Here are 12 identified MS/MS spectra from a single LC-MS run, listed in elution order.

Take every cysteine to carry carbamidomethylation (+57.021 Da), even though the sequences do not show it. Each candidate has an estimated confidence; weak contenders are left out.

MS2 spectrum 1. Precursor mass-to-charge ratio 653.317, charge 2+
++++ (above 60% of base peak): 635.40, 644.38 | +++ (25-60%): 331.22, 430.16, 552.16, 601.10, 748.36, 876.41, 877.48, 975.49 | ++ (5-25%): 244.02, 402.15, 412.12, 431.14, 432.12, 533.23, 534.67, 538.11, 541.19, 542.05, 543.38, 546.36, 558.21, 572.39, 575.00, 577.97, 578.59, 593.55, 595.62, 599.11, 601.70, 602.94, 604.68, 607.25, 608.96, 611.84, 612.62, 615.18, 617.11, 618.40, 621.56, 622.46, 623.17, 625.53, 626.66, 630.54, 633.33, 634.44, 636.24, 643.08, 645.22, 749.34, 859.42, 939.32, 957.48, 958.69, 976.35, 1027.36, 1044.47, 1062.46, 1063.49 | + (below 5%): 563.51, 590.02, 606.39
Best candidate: DSQVQSQTTSPK
P(correct): 0.99
Intensity explained: 53%
Order not shown by the fragments: D1-Q3, S6-Q7, P11-K12
Assignments: y2 = 244.02, y3 = 331.22, y4 = 432.12, y5 = 533.23, y7 = 748.36, y8 = 876.41, y9 = 975.49, b4 = 430.16, b5 = 558.21, b10 = 1062.46, y8-NH3 = 859.42, y10-H2O 2+ = 543.38, b4-H2O = 412.12, b5-NH3 = 541.19, b10-H2O = 1044.47, a4 = 402.15, y9-H2O or b9-H2O = 957.48, precursor-H2O 2+ = 644.38, b4 isotope = 431.14, y7 isotope = 749.34, y8 isotope = 877.48, y9 isotope = 976.35, b10 isotope = 1063.49

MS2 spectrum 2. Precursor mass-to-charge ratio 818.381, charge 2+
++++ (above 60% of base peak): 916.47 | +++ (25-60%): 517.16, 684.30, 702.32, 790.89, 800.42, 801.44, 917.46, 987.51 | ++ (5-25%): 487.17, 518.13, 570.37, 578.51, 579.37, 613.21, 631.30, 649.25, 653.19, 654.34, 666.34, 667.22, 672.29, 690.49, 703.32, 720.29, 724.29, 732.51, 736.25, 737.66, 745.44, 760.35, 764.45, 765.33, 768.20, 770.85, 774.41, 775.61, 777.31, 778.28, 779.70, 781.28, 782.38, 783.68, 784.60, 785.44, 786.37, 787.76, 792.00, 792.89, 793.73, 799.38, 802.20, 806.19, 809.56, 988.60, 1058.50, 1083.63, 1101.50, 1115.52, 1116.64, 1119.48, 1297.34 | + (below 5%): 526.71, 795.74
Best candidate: STSSASGAAPSSQPASSR
P(correct): 0.90
Intensity explained: 41%
Order not shown by the fragments: S1-T2, S3-S6, P10-Q13, P14-R18
Assignments: y5 = 517.16, y9 = 916.47, y10 = 987.51, y11 = 1058.50, y12 = 1115.52, y16 2+ = 724.29, b8 = 649.25, b9 = 720.29, b13 = 1119.48, b8-H2O = 631.30, b9-H2O = 702.32, b10-H2O = 799.38, b13-H2O = 1101.50, precursor-H2O 2+ = 809.56, y5 isotope = 518.13, b9-H2O isotope = 703.32, y9 isotope = 917.46, y10 isotope = 988.60, y12 isotope = 1116.64

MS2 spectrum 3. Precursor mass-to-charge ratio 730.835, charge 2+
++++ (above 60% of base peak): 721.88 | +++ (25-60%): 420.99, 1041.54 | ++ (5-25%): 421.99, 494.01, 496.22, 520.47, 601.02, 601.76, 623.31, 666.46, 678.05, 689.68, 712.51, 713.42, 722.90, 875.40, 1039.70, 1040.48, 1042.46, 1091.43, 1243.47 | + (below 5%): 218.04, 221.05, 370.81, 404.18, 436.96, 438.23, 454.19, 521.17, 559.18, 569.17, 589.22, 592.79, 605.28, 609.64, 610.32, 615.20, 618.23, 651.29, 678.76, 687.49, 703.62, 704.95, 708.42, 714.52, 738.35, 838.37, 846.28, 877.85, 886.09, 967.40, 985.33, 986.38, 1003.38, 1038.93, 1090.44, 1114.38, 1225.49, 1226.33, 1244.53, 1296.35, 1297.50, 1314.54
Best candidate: EIQSQHDEFEAK
P(correct): 0.99
Intensity explained: 41%
Order not shown by the fragments: I2-Q3, A11-K12
Assignments: y2 = 218.04, y5 = 623.31, y6 = 738.35, y7 = 875.40, y7 2+ = 438.23, y8 = 1003.38, y9 = 1090.44, y11 2+ = 666.46, b7 = 838.37, b8 = 967.40, b9 = 1114.38, b10 = 1243.47, y5-H2O = 605.28, y8-H2O = 985.33, y10-H2O 2+ = 601.02, b5-NH3 = 569.17, b10-H2O = 1225.49, b11-NH3 = 1297.50, precursor-H2O 2+ = 721.88, b10 isotope = 1244.53

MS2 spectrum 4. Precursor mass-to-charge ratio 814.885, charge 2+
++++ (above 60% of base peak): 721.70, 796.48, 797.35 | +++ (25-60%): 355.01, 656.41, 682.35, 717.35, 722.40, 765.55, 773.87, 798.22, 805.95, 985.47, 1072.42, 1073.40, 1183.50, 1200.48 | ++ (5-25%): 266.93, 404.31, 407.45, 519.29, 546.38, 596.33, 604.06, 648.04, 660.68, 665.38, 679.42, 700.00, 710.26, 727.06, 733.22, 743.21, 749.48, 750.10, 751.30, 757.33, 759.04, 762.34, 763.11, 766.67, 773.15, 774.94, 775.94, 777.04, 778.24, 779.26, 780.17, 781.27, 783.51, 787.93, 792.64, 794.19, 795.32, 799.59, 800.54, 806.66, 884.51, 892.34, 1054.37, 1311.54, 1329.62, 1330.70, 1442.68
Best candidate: SVIEQSTSDYDKEK
P(correct): 0.99
Intensity explained: 46%
Order not shown by the fragments: S1-V2, K12-K14
Assignments: y3 = 404.31, y4 = 519.29, y5 = 682.35, y6 = 797.35, y7 = 884.51, y8 = 985.47, y9 = 1072.42, y10 = 1200.48, y11 = 1329.62, y12 = 1442.68, y12 2+ = 721.70, y10-NH3 = 1183.50, y11-H2O = 1311.54, y11-H2O 2+ = 656.41, y11 2+ or y5-NH3 = 665.38, precursor-H2O 2+ = 805.95, y6 isotope = 798.22, y9 isotope = 1073.40, y11 isotope = 1330.70

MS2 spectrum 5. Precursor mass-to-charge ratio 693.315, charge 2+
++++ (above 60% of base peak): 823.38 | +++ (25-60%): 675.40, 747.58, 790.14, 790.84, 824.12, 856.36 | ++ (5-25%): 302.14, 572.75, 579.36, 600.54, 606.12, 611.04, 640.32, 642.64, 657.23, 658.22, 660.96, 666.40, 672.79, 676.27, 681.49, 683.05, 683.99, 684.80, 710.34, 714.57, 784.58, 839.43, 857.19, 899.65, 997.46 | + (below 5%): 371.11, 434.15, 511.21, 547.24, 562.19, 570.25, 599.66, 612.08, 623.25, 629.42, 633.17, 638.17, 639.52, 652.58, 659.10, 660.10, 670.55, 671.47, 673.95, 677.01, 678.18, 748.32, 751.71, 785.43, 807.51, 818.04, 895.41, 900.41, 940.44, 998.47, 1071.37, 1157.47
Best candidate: EVCGTEYLTGEK
P(correct): 0.90
Intensity explained: 12%
Order not shown by the fragments: E1-V2, T5-E6, Y7-L8, T9-K12
Assignments: y4 = 434.15, y6 = 710.34, y8 = 940.44, y9 = 997.46, y10 = 1157.47, y10 2+ = 579.36, b3-H2O = 371.11, b6-H2O = 658.22, precursor-H2O 2+ = 683.99, b6-H2O isotope = 659.10, y9 isotope = 998.47

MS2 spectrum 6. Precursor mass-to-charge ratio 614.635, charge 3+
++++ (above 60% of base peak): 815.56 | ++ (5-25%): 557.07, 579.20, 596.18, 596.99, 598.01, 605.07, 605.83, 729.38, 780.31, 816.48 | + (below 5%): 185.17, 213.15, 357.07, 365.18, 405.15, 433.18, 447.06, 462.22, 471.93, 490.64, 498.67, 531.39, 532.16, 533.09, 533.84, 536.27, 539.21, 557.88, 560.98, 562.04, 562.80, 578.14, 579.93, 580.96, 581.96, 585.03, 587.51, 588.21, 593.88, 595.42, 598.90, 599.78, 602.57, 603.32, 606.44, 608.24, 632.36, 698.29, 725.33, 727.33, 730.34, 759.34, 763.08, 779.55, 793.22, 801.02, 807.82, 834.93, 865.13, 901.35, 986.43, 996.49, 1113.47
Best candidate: LVAYDHLEGDPGLEEGK
P(correct): 0.99
Intensity explained: 46%
Order not shown by the fragments: A3-Y4, D5-E8, G9-D10, P11-K17
Assignments: y7 = 729.38, y7 2+ = 365.18, y9 = 901.35, y13 2+ = 698.29, y15 2+ = 815.56, y16 2+ = 865.13, b2 = 213.15, b11-H2O 2+ = 596.99, a2 = 185.17, y7 isotope = 730.34

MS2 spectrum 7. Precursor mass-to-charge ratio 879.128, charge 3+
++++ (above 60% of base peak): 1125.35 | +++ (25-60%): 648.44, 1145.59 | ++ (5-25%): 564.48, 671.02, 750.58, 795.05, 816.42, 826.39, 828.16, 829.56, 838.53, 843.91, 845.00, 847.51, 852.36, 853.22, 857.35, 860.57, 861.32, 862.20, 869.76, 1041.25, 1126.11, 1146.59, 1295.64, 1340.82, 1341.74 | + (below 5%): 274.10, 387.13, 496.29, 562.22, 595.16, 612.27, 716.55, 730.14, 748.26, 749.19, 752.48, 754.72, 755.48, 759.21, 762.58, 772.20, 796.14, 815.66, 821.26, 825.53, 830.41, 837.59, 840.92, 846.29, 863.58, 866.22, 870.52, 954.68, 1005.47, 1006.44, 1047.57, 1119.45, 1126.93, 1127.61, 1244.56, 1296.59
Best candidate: SADIPAPARPAPPVPAPAPEEETLNK
P(correct): 0.90
Intensity explained: 42%
Order not shown by the fragments: S1-D3, P5-A6, P7-A11, P12-V14, P15-K26
Assignments: y12 = 1295.64, y12 2+ = 648.44, y20 2+ = 1041.25, y22 2+ = 1125.35, y22 3+ = 750.58, b3 = 274.10, b4 = 387.13, b11 = 1047.57, b14 = 1340.82, b14 2+ = 671.02, b9-H2O = 861.32, b9-H2O isotope = 862.20, y12 isotope = 1296.59, b14 isotope = 1341.74

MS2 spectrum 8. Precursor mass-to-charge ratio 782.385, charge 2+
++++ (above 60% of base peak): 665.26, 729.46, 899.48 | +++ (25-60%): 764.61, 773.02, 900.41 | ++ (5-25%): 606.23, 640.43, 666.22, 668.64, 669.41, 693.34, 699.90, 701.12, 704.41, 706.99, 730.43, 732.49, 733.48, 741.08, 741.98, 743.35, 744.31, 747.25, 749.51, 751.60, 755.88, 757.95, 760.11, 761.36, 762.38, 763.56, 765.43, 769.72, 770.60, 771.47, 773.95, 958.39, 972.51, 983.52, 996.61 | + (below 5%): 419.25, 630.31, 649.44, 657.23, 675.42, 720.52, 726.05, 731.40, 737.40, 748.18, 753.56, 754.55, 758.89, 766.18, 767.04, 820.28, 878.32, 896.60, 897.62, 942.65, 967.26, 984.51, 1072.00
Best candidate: RFDMDPPVGPFGTK
P(correct): 0.90
Intensity explained: 30%
Order not shown by the fragments: R1-D3, M4-D5, P6-V8, G9-K14
Assignments: y6 = 606.23, y9 = 899.48, b3 = 419.25, b5 = 665.26, b8 = 958.39, b6-H2O = 744.31, b5 isotope = 666.22, y9 isotope = 900.41

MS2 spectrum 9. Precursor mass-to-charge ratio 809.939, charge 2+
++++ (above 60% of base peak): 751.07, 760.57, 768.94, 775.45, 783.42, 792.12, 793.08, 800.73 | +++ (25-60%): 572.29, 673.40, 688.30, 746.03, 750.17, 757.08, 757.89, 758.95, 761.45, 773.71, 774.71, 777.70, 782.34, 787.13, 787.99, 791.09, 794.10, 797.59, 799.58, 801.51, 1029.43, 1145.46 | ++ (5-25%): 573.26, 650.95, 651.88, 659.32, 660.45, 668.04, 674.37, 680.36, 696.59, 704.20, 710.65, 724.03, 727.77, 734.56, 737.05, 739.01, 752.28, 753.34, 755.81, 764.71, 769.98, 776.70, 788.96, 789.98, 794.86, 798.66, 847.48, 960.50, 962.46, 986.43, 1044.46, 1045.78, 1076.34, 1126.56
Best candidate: MLATLELSSTPINTK
P(correct): 0.99
Intensity explained: 16%
Order not shown by the fragments: M1-E6, P11-K15
Assignments: y5 = 572.29, y6 = 673.40, y7 = 760.57, y8 = 847.48, y9 = 960.50, b6 = 659.32, b11-H2O = 1126.56, precursor-H2O 2+ = 800.73, y6 isotope = 674.37, y7 isotope = 761.45

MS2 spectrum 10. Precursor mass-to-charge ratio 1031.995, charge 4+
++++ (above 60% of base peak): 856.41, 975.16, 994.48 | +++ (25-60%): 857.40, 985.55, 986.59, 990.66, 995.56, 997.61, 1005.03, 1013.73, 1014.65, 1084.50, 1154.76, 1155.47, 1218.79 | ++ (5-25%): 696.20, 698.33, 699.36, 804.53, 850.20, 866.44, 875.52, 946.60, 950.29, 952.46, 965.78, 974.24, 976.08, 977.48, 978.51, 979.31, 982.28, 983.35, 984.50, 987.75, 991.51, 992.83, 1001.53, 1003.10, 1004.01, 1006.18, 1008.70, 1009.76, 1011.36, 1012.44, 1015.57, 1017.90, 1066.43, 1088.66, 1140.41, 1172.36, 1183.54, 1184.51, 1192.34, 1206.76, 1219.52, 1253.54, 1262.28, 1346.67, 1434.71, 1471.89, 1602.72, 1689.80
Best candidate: WASQPQPAQPSQQPASPSSSEPEPLEAEVVEPVEAGQQK
P(correct): 0.90
Intensity explained: 46%
Order not shown by the fragments: W1-Q6, P7-A8, P10-Q13, P14-A15, P17-E21, P22-E28, P32-K39
Assignments: y8 = 856.41, y9 = 985.55, y10 = 1084.50, y11 = 1183.54, y18 2+ = 975.16, y23 2+ = 1218.79, y24 2+ = 1262.28, b6 = 698.33, b8 = 866.44, b9 = 994.48, b13 = 1434.71, b15 = 1602.72, b16 = 1689.80, b28 2+ = 1471.89, b9-NH3 = 977.48, y8 isotope = 857.40, y9 isotope = 986.59, b9 isotope = 995.56, y11 isotope = 1184.51

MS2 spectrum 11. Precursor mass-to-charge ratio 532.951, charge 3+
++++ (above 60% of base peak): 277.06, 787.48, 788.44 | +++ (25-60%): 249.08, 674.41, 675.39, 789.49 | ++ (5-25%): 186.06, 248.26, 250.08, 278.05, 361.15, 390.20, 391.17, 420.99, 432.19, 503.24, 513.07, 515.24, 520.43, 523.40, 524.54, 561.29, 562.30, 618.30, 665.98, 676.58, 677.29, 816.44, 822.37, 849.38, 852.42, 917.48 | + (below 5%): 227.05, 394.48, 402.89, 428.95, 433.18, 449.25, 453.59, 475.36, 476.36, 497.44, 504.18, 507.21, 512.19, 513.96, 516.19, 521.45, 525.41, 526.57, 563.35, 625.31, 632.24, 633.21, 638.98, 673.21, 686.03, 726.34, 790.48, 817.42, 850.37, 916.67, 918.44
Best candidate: LLAVDIPMATGPDQR
P(correct): 0.85
Next best: other (confidence 0.15)
Intensity explained: 6%
Order not shown by the fragments: A3-D5, P7-A9, T10-G11, P12-R15
Assignments: y4 = 515.24, y6 = 673.21, y13 2+ = 686.03, b2 = 227.05, b5 = 512.19, b6 = 625.31, y13-NH3 2+ or y13-H2O 2+ = 677.29, y4 isotope = 516.19

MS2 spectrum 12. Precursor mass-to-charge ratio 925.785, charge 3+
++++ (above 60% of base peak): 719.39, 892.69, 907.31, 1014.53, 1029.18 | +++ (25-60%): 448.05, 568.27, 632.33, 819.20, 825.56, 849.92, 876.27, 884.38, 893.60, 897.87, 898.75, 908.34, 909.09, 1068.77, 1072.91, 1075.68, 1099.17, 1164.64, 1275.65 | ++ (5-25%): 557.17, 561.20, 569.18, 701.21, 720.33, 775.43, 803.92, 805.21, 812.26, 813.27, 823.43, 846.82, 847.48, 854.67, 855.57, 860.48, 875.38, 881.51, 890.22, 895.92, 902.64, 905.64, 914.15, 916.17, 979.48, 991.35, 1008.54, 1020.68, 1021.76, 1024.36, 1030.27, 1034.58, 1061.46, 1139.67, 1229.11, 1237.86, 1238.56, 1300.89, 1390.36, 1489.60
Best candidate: WNAPVPEDSSLLYELADGVSAIEGSR
P(correct): 0.90
Intensity explained: 34%
Order not shown by the fragments: W1-N2, A3-V5, P6-E7, D8-S10, L11-L15, A16-D17, G18-V19, E23-R26
Assignments: y4 = 448.05, y5 = 561.20, y6 = 632.33, y7 = 719.39, y9 = 875.38, y11 = 1061.46, y16 2+ = 846.82, y19 2+ = 991.35, y24 2+ = 1238.56, b5 = 568.27, b19 2+ = 1029.18, b22 2+ = 1164.64, b16-H2O 2+ = 884.38, b21-H2O 2+ = 1099.17, b18 2+ or b9-NH3 = 979.48, b23 2+ or y24-H2O 2+ = 1229.11, b5 isotope = 569.18, y7 isotope = 720.33

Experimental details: The proteins had been digested by trypsin. MS2 fragmentation method: CID. Fragments were measured at unit resolution, so match them within 0.5 m/z.